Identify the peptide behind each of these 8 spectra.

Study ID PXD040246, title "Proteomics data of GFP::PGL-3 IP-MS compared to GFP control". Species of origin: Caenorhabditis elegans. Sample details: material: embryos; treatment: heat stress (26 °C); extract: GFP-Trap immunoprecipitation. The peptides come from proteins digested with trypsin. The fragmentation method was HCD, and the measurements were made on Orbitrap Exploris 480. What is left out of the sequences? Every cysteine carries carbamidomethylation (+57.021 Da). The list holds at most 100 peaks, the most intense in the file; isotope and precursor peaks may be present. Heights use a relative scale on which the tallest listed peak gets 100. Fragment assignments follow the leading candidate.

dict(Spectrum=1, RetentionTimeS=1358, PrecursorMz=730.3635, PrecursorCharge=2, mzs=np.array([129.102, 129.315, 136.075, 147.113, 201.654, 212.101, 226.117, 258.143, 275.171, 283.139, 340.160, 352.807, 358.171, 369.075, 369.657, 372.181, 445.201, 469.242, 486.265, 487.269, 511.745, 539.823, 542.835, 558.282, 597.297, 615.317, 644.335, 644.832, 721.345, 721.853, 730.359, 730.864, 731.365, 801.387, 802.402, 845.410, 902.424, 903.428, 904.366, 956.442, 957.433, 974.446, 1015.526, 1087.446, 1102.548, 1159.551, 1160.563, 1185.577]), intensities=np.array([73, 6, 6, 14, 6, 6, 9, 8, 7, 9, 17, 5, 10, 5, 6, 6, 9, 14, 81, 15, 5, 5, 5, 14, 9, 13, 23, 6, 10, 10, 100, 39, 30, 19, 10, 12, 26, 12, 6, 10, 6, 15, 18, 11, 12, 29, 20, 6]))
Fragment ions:
147.11	y1
275.17	y2
486.27	y4
615.32	y5
801.39	y6
902.42	y7
1015.53	y8
1102.55	y9
1159.55	y10
644.34	y11^2
358.17	b4
445.20	b5
558.28	b6
845.41	b8
974.45	b9
129.10	y1-H2O
258.14	y2-NH3
372.18	y3-NH3
469.24	y4-NH3
597.30	y5-H2O
283.14	b3-H2O
340.16	b4-H2O
956.44	b9-H2O
957.43	b9-NH3
721.35	precursor-H2O^2
730.36	precursor^2
212.10	internal PN
487.27	y4+i
644.83	y11^2+i
730.86	precursor^2+i
731.37	precursor^2+2i
903.43	y7+i
1160.56	y10+i
Call: GDKGSLTWEPNQK - secure, 99%
Modified residues: none; Calculated mass: 1458.7103 Da; Share of listed intensity explained: 87%; Protein's organism: Caenorhabditis elegans

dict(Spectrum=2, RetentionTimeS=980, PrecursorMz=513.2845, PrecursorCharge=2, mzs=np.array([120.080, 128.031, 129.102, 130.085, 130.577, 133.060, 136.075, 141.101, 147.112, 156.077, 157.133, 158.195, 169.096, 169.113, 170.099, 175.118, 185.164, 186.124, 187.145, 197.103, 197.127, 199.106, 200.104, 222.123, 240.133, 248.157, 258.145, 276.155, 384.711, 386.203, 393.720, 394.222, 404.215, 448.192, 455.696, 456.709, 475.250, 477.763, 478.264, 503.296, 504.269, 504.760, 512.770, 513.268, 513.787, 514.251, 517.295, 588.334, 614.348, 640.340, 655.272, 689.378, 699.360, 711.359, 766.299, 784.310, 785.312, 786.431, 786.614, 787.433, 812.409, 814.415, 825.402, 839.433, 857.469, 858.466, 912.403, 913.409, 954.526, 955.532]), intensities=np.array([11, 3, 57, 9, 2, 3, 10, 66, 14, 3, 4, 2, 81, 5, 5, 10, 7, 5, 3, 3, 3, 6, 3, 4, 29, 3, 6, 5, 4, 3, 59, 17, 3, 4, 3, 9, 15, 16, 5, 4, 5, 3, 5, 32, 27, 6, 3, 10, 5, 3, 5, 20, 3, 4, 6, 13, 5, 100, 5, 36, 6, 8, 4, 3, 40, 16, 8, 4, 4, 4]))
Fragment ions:
147.11	y1
276.16	y2
404.22	y3
475.25	y4
588.33	y5
689.38	y6
786.43	y7
393.72	y7^2
857.47	y8
954.53	y9
477.76	y9^2
169.10	b2
240.13	b3
129.10	y1-H2O
130.09	y1-NH3
258.15	y2-H2O
386.20	y3-H2O
384.71	y7-H2O^2
222.12	b3-H2O
141.10	a2
199.11	internal PT
200.10	internal AQ
170.10	b2+i
394.22	y7^2+i
478.26	y9^2+i
787.43	y7+i
858.47	y8+i
955.53	y9+i
Call: APAPTIAQEK - secure, 99%
Modified residues: none; Calculated mass: 1024.5553 Da; Share of listed intensity explained: 71%; Protein's organism: Caenorhabditis elegans

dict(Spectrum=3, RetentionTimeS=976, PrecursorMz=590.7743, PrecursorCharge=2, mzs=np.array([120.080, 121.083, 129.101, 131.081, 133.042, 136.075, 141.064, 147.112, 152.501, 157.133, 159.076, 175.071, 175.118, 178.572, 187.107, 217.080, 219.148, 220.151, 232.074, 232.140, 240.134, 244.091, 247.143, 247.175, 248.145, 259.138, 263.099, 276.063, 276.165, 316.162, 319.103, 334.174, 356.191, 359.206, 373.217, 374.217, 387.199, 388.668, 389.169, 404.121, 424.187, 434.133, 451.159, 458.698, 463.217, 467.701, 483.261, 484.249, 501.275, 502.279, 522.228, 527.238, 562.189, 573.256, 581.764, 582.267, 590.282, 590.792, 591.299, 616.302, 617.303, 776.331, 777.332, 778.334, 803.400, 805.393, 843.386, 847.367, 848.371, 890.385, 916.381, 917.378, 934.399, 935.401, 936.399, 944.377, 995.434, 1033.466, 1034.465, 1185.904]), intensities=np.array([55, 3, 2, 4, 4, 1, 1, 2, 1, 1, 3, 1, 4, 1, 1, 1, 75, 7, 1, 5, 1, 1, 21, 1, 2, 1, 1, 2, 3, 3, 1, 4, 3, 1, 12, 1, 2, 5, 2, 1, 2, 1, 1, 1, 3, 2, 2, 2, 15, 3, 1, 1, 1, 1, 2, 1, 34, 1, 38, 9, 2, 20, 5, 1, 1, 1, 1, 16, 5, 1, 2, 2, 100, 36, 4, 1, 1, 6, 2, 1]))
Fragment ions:
175.12	y1
276.17	y2
373.22	y3
501.28	y4
616.30	y5
776.33	y6
388.67	y6^2
847.37	y7
424.19	y7^2
934.40	y8
467.70	y8^2
1033.47	y9
247.14	b2
334.17	b3
259.14	y2-NH3
356.19	y3-NH3
483.26	y4-H2O
484.25	y4-NH3
916.38	y8-H2O
458.70	y8-H2O^2
316.16	b3-H2O
387.20	b4-H2O
219.15	a2
581.76	precursor-H2O^2
131.08	internal SA-CO
141.06	internal SA-H2O
159.08	internal SA
187.11	internal VS
232.07	internal AC
244.09	internal DQ
276.06	internal CD
319.10	internal SAC
404.12	internal CDQ
434.13	internal SACD
120.08	imm. F
133.04	imm. C(cam)
121.08	imm. F+i
220.15	a2+i
248.15	b2+i
374.22	y3+i
389.17	y6^2+i
502.28	y4+i
582.27	precursor-H2O^2+i
617.30	y5+i
777.33	y6+i
778.33	y6+2i
848.37	y7+i
917.38	y8-H2O+i
935.40	y8+i
936.40	y8+2i
1034.47	y9+i
Call: FVSACDQPTR - secure, 99%
Modified residues: only the fixed ones; Calculated mass: 1179.5343 Da; Share of listed intensity explained: 82%; Protein's organism: Caenorhabditis elegans

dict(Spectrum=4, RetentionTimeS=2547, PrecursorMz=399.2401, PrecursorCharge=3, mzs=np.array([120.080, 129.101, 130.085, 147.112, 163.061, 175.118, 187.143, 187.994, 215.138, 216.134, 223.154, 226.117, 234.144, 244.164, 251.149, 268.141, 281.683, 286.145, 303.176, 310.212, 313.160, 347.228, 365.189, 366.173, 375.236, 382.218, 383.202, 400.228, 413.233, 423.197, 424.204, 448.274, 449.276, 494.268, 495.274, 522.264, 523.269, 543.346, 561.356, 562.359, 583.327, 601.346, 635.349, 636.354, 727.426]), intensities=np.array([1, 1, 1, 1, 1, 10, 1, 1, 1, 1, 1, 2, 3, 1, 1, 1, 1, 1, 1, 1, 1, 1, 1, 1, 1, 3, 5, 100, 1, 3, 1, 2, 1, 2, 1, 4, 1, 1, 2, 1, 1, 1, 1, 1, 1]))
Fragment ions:
147.11	y1
234.14	y2
347.23	y3
448.27	y4
561.36	y5
251.15	b2
423.20	b4
522.26	b5
635.35	b6
129.10	y1-H2O
130.09	y1-NH3
216.13	y2-H2O
543.35	y5-H2O
223.15	a2
494.27	a5
424.20	b4+i
449.28	y4+i
495.27	a5+i
523.27	b5+i
562.36	y5+i
636.35	b6+i
Call: HLGDVLLTISK - secure, 99%
Modified residues: none; Calculated mass: 1194.6972 Da; Share of listed intensity explained: 18%; Protein's organism: Caenorhabditis elegans

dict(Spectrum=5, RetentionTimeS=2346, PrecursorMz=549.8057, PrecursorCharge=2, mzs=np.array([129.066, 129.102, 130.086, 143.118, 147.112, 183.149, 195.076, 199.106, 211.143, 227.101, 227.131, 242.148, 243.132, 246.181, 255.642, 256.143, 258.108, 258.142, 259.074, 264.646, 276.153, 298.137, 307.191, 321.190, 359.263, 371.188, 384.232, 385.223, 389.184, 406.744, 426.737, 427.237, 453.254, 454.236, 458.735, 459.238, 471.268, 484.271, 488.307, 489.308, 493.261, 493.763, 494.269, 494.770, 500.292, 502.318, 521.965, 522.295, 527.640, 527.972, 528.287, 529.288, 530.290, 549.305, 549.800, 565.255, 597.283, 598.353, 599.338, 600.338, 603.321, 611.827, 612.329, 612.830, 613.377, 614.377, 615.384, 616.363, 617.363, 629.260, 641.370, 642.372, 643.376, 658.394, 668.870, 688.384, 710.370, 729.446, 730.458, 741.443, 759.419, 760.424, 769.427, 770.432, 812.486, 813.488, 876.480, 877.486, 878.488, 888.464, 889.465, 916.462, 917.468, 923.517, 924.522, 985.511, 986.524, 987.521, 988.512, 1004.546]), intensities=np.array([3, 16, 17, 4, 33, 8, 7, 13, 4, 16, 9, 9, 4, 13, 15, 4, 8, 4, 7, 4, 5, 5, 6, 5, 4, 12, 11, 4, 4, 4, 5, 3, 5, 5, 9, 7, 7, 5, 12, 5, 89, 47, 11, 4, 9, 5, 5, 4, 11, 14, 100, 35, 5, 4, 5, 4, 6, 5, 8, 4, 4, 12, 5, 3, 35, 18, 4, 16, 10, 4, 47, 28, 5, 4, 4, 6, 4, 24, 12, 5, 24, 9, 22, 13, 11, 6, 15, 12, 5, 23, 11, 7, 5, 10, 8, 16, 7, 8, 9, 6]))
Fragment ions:
147.11	y1
276.15	y2
502.32	y4
688.38	y6
759.42	y7
888.46	y8
985.51	y9
493.26	y9^2
211.14	b2
597.28	b6
710.37	b7
129.10	y1-H2O
130.09	y1-NH3
258.14	y2-H2O
599.34	y5-H2O
183.15	a2
549.80	precursor^2
258.11	internal AAD
298.14	internal PEA
371.19	internal AADL
493.76	y9^2+i
494.27	y9^2+2i
494.77	y9^2+3i
600.34	y5-H2O+i
760.42	y7+i
889.47	y8+i
986.52	y9+i
987.52	y9+2i
Call: IPEAADLLEK - secure, 99%
Modified residues: none; Calculated mass: 1097.5968 Da; Share of listed intensity explained: 34%; Protein's organism: Caenorhabditis elegans

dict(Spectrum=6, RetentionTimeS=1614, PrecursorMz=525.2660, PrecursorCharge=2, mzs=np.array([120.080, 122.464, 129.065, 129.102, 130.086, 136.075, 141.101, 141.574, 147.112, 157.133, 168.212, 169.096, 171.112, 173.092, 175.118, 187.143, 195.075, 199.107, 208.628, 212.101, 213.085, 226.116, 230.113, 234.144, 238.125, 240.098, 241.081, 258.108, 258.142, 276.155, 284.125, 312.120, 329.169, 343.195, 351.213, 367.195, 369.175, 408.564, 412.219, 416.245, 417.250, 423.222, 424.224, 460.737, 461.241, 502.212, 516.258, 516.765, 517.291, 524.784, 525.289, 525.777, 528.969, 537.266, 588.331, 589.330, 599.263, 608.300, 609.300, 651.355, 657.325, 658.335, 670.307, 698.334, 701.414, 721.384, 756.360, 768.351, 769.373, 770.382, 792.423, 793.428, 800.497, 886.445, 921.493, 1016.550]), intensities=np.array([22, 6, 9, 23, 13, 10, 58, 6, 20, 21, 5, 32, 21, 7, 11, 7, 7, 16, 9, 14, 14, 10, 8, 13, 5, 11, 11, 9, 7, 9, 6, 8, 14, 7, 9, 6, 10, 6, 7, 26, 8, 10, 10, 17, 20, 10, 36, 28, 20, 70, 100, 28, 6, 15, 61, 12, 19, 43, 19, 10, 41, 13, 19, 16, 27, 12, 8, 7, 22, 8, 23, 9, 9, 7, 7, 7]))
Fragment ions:
147.11	y1
276.16	y2
423.22	y3
537.27	y4
608.30	y5
721.38	y6
792.42	y7
461.24	y8^2
258.11	b2
129.10	y1-H2O
130.09	y1-NH3
258.14	y2-H2O
240.10	b2-H2O
241.08	b2-NH3
312.12	b3-NH3
756.36	b7-H2O
230.11	a2
516.26	precursor-H2O^2
120.08	imm. F
609.30	y5+i
793.43	y7+i
Call: QEALANFEK - secure, 99%
Modified residues: none; Calculated mass: 1048.5189 Da; Share of listed intensity explained: 26%; Protein's organism: Caenorhabditis elegans

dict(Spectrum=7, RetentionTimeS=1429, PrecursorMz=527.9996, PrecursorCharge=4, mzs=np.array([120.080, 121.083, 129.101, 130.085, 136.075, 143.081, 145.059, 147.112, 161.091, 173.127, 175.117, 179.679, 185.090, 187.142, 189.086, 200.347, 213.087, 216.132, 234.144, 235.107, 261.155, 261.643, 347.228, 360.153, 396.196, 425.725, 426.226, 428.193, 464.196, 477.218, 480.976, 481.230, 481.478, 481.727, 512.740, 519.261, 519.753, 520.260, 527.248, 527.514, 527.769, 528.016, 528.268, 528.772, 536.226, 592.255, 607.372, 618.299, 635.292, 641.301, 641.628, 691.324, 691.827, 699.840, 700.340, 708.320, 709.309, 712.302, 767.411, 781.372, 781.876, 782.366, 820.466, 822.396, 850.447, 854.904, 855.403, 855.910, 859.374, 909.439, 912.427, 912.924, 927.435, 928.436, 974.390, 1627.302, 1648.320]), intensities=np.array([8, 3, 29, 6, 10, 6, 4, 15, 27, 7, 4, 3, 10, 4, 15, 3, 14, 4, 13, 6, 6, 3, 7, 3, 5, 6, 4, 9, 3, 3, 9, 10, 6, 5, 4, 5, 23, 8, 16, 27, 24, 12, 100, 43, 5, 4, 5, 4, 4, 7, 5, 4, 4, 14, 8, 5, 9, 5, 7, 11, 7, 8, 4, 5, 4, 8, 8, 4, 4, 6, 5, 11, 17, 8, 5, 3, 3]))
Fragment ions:
147.11	y1
261.16	y2
850.45	y7
425.73	y7^2
618.30	y10^2
699.84	y11^2
781.37	y12^2
854.90	y13^2
912.43	y14^2
480.98	y15^4
189.09	b2
129.10	y1-H2O
130.09	y1-NH3
691.32	y11-NH3^2
859.37	b14-H2O^2
161.09	a2
360.15	internal PDF
477.22	internal PQNH
120.08	imm. F
136.08	imm. Y
426.23	y7^2+i
481.23	y15^4+i
481.48	y15^4+2i
481.73	y15^4+3i
691.83	y11-NH3^2+i
700.34	y11^2+i
781.88	y12^2+i
855.40	y13^2+i
855.91	y13^2+2i
Call: TSPDFYYNRDPQNHLNK - secure, 99%
Modified residues: none; Calculated mass: 2107.9712 Da; Share of listed intensity explained: 33%; Protein's organism: Caenorhabditis elegans

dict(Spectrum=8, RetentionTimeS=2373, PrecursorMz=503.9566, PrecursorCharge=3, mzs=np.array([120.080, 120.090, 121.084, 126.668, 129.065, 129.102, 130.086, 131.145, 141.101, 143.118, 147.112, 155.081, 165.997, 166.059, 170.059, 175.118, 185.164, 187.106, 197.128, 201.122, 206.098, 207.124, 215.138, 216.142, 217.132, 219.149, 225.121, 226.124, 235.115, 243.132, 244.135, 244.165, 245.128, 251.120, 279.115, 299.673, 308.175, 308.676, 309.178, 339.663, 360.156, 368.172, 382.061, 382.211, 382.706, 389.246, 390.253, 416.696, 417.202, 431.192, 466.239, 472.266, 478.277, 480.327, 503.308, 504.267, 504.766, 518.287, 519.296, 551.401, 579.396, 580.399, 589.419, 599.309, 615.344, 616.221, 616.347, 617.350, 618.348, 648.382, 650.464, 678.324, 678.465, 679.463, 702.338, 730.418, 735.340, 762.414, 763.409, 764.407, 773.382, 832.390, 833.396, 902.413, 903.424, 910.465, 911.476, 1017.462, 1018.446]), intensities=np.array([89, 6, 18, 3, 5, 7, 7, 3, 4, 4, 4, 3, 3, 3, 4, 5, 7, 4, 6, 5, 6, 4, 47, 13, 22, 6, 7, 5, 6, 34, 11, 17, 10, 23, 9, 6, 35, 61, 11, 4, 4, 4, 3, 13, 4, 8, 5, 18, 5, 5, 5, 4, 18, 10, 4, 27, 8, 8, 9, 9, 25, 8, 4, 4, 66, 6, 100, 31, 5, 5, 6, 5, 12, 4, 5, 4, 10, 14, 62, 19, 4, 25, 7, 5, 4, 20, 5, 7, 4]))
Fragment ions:
175.12	y1
466.24	y3
678.32	y5
339.66	y5^2
735.34	y6
368.17	y6^2
832.39	y7
416.70	y7^2
480.33	b4
579.40	b5
678.47	b6
551.40	a5
650.46	a6
417.20	y7^2+i
580.40	b5+i
679.46	b6+i
833.40	y7+i
Call: RIPLVVPGPDQYR - probable, 90%
Modified residues: none; Calculated mass: 1508.8463 Da; Share of listed intensity explained: 14%; Protein's organism: Caenorhabditis elegans